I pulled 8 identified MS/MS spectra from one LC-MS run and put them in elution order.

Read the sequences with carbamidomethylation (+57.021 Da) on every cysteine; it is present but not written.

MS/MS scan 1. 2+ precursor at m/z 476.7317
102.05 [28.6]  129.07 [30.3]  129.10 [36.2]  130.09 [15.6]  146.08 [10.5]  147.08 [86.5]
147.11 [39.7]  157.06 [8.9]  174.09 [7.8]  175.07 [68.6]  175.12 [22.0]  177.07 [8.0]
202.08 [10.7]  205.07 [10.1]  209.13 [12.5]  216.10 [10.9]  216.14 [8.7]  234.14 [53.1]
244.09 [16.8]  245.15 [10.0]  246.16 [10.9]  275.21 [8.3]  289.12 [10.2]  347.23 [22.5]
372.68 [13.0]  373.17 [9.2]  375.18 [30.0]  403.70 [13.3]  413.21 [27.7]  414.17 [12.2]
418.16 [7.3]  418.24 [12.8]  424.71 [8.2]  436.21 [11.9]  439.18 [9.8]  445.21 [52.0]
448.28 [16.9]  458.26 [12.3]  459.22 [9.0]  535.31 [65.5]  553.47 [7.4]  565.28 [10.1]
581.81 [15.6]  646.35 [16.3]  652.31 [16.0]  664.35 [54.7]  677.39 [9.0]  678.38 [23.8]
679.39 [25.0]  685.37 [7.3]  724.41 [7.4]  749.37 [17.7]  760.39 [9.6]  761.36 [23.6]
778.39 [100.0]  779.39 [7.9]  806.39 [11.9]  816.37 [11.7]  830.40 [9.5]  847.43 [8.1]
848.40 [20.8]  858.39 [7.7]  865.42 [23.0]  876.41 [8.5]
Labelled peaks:
mz,ion
147.11,y1
234.14,y2
347.23,y3
448.28,y4
535.31,y5
664.35,y6
778.39,y7
865.42,y8
175.07,b2
289.12,b3
418.16,b4
129.10,y1-H2O
130.09,y1-NH3
216.14,y2-H2O
760.39,y7-H2O
761.36,y7-NH3
848.40,y8-NH3
157.06,b2-H2O
147.08,a2
174.09,int. SN-CO
202.08,int. SN
216.10,int. NE-CO
244.09,int. NE
102.05,E immonium
Interpretation: SSNESTLSK (0.99)
Elemental formula: C37H65N11O18 | Precursor mass error: -2.2 ppm | Bonds covered: 8 of 8 | Protein match: DmX-like protein 1 (DMXL1, Q9Y485) | Measured neutral mass: 951.449 Da

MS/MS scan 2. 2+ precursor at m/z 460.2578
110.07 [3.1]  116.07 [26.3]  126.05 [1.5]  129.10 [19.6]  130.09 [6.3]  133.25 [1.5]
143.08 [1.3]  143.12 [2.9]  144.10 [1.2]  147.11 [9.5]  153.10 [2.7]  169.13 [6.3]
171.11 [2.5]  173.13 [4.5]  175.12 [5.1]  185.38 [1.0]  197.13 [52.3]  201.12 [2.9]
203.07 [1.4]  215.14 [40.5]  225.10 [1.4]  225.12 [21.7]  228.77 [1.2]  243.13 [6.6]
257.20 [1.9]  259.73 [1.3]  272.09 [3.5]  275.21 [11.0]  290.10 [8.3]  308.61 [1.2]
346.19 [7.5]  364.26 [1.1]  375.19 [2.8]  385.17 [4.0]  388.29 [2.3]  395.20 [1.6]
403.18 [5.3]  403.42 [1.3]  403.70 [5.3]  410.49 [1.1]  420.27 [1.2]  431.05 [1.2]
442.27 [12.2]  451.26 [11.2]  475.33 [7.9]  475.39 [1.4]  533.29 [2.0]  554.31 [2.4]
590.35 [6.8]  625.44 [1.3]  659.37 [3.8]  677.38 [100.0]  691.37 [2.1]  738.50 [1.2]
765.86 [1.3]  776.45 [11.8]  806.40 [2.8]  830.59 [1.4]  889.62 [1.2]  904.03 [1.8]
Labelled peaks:
mz,ion
147.11,y1
275.21,y2
388.29,y3
475.33,y4
590.35,y5
677.38,y6
776.45,y7
243.13,b2
129.10,y1-H2O
130.09,y1-NH3
257.20,y2-H2O
659.37,y6-H2O
225.12,b2-H2O
116.07,a1
215.14,a2
451.26,precursor-H2O++
173.13,int. SI-CO
201.12,int. SI
203.07,int. SD
272.09,int. SDS-H2O
290.10,int. SDS
403.18,int. SDSI
Interpretation: [+42.0106]-TVSDSIKK (0.99)
Elemental formula: C39H70N10O15 | Precursor mass error: -1.3 ppm | Bonds covered: 7 of 7 | Protein match: Talin-1 (TLN1, Q9Y490) | Measured neutral mass: 918.501 Da

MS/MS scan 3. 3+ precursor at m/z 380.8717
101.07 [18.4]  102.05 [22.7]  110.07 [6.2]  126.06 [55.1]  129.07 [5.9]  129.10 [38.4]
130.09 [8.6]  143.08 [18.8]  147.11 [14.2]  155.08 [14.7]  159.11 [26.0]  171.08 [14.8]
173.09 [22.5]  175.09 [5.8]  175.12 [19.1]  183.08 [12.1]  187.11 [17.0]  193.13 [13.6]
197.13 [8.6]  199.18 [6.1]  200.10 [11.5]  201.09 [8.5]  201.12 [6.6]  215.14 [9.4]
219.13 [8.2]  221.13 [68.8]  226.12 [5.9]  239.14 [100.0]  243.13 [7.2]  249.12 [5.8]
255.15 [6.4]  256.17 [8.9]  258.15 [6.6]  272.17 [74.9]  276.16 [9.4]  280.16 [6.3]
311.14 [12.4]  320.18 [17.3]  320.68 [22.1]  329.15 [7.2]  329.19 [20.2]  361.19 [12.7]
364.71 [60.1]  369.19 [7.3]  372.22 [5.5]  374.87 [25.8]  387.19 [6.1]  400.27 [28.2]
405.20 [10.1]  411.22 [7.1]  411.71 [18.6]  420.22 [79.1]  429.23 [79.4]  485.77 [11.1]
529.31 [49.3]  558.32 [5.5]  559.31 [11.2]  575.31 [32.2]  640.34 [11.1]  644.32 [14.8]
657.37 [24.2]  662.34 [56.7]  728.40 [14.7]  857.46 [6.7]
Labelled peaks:
mz,ion
175.12,y1
272.17,y2
400.27,y3
529.31,y4
657.37,y5
329.19,y5++
728.40,y6
364.71,y6++
429.23,y7++
485.77,y8++
171.08,b1
255.15,y2-NH3
640.34,y5-NH3
320.18,y5-H2O++
320.68,y5-NH3++
420.22,y7-H2O++
143.08,a1
256.17,a2
374.87,precursor-H2O+++
173.09,int. EA-CO
183.08,int. EA-H2O
200.10,int. AQ
201.09,int. EA
215.14,int. IE-CO
243.13,int. IE
258.15,int. EK
101.07,Q immonium
102.05,E immonium
Interpretation: [+42.0106]-QIEAQEKPR (0.99)
Elemental formula: C48H81N15O17 | Precursor mass error: -0.2 ppm | Bonds covered: 8 of 8 | Protein match: Spectrin beta chain, non-erythrocytic 1 (SPTBN1, Q01082) | Measured neutral mass: 1139.593 Da

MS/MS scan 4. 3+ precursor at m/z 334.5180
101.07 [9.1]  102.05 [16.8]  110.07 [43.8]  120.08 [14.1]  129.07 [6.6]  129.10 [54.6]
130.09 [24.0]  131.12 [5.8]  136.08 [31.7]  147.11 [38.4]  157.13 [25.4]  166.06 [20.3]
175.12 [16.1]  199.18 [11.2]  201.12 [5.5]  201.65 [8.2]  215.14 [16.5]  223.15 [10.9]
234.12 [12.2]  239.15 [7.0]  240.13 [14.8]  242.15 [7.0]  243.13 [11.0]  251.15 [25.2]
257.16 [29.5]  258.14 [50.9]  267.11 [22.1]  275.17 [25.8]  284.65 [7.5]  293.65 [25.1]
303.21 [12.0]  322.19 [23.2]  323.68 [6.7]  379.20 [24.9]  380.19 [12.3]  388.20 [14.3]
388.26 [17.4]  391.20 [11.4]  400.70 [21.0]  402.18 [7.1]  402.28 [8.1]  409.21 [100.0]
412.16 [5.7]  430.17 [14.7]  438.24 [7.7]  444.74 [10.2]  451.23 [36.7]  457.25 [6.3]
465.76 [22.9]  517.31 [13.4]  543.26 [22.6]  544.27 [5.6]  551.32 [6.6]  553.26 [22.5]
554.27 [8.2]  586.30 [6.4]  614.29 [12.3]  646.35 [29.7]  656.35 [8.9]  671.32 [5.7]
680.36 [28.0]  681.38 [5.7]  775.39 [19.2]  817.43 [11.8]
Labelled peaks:
mz,ion
147.11,y1
275.17,y2
388.26,y3
551.32,y4
680.36,y5
817.43,y6
409.21,y6++
465.76,y7++
322.19,b3
451.23,b4
614.29,b5
129.10,y1-H2O
130.09,y1-NH3
257.16,y2-H2O
258.14,y2-NH3
400.70,y6-NH3++
157.13,a2
586.30,a5
223.15,int. IH-CO
242.15,int. LQ
251.15,int. IH
267.11,int. HE
380.19,int. IHE
412.16,int. HEY-H2O
430.17,int. HEY
543.26,int. IHEY
101.07,Q immonium
102.05,E immonium
110.07,H immonium
136.08,Y immonium
Interpretation: AIHEYLQK (0.99)
Elemental formula: C46H72N12O13 | Precursor mass error: -2.0 ppm | Bonds covered: 7 of 7 | Protein match: Nesprin-1 (SYNE1, Q8NF91) | Measured neutral mass: 1000.532 Da

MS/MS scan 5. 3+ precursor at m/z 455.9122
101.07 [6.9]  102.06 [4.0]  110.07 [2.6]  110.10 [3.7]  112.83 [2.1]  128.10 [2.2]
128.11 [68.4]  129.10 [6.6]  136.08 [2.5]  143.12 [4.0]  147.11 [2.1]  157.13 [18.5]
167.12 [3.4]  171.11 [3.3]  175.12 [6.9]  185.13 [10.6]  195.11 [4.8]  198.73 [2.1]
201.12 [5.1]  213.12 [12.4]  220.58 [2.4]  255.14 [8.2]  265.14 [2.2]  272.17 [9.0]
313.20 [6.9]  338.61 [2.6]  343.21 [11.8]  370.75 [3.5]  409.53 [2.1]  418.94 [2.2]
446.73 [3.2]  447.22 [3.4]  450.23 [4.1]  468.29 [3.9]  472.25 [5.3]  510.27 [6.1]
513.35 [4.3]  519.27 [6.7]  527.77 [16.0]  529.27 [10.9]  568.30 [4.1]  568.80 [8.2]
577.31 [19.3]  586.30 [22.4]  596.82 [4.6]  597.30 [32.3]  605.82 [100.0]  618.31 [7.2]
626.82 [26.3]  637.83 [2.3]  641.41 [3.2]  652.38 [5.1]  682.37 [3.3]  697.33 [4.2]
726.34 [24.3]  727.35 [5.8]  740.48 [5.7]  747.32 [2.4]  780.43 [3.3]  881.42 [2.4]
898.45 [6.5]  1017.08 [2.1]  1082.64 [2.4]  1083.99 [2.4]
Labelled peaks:
mz,ion
175.12,y1
272.17,y2
343.21,y3
472.25,y4
529.27,y5
265.14,y5++
586.30,y6
898.45,y9
527.77,y10++
577.31,y11++
605.82,y12++
213.12,b2
468.29,b4
652.38,b6
780.43,b7
255.14,y2-NH3
697.33,y7-NH3
881.42,y9-NH3
519.27,y10-NH3++
568.30,y11-H2O++
568.80,y11-NH3++
596.82,y12-H2O++
597.30,y12-NH3++
195.11,b2-H2O
128.11,a1
185.13,a2
450.23,precursor-NH3+++
313.20,int. GVR
101.07,Q immonium
102.06,E immonium
Interpretation: [+42.0106]-LGVRPSQGGEAPR (0.99)
Elemental formula: C57H96N20O19 | Precursor mass error: -0.9 ppm | Bonds covered: 11 of 12 | Protein match: Fibronectin (FN1, P02751) | Measured neutral mass: 1364.715 Da

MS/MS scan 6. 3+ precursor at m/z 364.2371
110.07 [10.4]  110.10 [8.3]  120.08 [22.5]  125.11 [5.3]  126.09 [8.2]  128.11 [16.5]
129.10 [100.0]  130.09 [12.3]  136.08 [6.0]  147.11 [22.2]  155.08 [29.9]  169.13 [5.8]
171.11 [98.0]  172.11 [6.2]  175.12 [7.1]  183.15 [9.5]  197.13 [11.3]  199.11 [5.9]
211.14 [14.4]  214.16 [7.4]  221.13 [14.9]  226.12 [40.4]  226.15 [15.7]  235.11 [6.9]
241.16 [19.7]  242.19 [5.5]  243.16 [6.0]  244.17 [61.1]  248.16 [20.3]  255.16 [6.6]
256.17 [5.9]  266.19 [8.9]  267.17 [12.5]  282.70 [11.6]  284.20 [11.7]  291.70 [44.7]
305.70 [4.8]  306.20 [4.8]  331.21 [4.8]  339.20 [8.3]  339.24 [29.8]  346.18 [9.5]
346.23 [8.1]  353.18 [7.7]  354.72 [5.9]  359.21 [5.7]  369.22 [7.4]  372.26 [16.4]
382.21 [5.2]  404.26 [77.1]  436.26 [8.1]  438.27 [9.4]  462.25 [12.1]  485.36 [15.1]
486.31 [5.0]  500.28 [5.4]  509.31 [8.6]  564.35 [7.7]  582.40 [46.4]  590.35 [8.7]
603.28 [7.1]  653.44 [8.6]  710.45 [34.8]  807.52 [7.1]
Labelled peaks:
mz,ion
147.11,y1
244.17,y2
372.26,y3
582.40,y5
291.70,y5++
653.44,y6
710.45,y7
807.52,y8
404.26,y8++
284.20,b2
438.27,b4
509.31,b5
255.16,b5++
129.10,y1-H2O
130.09,y1-NH3
226.15,y2-H2O
266.19,b2-H2O
267.17,b2-NH3
128.11,a1
226.12,int. PGA
339.20,int. GAPL
339.24,int. PLK
436.26,int. PGAPL
564.35,int. PGAPLK
Interpretation: [+42.0106]-LKPGAPLKPK (0.99)
Elemental formula: C52H91N13O12 | Precursor mass error: -1.4 ppm | Bonds covered: 7 of 9 | Protein match: Filamin-B (FLNB, O75369) | Measured neutral mass: 1089.689 Da

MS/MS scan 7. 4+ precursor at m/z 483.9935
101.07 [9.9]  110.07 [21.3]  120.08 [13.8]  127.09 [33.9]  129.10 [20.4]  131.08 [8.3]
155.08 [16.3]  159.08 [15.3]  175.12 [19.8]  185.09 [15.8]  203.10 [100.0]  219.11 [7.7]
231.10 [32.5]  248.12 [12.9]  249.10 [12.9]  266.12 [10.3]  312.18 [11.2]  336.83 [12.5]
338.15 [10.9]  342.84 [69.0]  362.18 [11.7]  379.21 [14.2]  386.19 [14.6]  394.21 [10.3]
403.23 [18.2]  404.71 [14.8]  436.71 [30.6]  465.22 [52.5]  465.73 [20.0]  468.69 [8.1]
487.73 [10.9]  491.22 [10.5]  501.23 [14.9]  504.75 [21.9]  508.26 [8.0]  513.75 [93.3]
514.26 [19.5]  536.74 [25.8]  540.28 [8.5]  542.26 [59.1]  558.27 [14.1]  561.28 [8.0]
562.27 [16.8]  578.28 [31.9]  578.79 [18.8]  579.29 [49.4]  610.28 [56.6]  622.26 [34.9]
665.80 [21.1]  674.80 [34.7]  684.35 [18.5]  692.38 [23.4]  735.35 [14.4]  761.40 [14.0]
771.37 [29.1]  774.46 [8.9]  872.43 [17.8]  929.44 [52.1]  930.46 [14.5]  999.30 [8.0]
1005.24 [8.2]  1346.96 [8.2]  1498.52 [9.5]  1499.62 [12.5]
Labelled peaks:
mz,ion
175.12,y1
403.23,y3
540.28,y4
684.35,y6
771.37,y7
386.19,y7++
872.43,y8
436.71,y8++
929.44,y9
465.22,y9++
513.75,y10++
342.84,y10+++
542.26,y11++
266.12,b2
379.21,b3
508.26,b4
579.29,b5
692.38,b6
504.75,y10-H2O++
248.12,b2-H2O
249.10,b2-NH3
362.18,b3-NH3
491.22,b4-NH3
561.28,b5-H2O
562.27,b5-NH3
761.40,b7-H2O
101.07,a1
127.09,int. GP-CO
131.08,int. SA-CO
155.08,int. GP
159.08,int. SA
110.07,H immonium
Interpretation: QHLEALSAGPGTSGSHLDR (0.99)
Elemental formula: C80H129N27O29 | Precursor mass error: -0.0 ppm | Bonds covered: 14 of 18 | Protein match: ATP-binding cassette sub-family A member 2 (ABCA2, Q9BZC7) | Measured neutral mass: 1931.945 Da

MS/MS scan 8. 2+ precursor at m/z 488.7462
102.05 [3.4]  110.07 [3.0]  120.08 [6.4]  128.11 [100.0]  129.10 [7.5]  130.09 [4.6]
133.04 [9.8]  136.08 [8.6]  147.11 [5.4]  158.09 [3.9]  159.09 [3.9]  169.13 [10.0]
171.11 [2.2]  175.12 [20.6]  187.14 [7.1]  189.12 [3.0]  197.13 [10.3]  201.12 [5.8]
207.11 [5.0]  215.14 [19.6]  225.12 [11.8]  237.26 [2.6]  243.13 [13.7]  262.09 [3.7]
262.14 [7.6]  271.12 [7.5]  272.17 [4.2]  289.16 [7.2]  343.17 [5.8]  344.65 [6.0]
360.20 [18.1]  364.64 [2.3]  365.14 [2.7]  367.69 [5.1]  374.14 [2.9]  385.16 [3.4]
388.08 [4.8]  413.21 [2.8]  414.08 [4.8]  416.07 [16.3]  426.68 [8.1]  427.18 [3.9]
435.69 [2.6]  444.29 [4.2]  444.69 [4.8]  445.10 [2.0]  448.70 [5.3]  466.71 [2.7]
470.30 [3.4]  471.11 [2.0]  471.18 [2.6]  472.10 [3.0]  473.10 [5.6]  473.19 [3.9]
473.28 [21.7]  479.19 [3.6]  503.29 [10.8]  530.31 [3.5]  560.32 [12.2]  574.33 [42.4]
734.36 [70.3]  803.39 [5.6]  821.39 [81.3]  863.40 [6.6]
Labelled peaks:
mz,ion
175.12,y1
289.16,y2
360.20,y3
473.28,y4
574.33,y5
734.36,y6
367.69,y6++
821.39,y7
243.13,b2
158.09,y1-NH3
343.17,y3-NH3
225.12,b2-H2O
385.16,b3-H2O
128.11,a1
215.14,a2
262.09,int. CT
133.04,C(cam) immonium
Interpretation: [+42.0106]-ISCTIANR (0.99)
Elemental formula: C39H69N13O14S | Precursor mass error: -3.0 ppm | Bonds covered: 7 of 7 | Protein match: Fibronectin (FN1, P02751) | Measured neutral mass: 975.478 Da

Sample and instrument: Organism(s): Homo sapiens. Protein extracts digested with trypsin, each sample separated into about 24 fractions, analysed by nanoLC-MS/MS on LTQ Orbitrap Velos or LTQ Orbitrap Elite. The enzyme used for digestion was trypsin. Precursor fragmentation: HCD.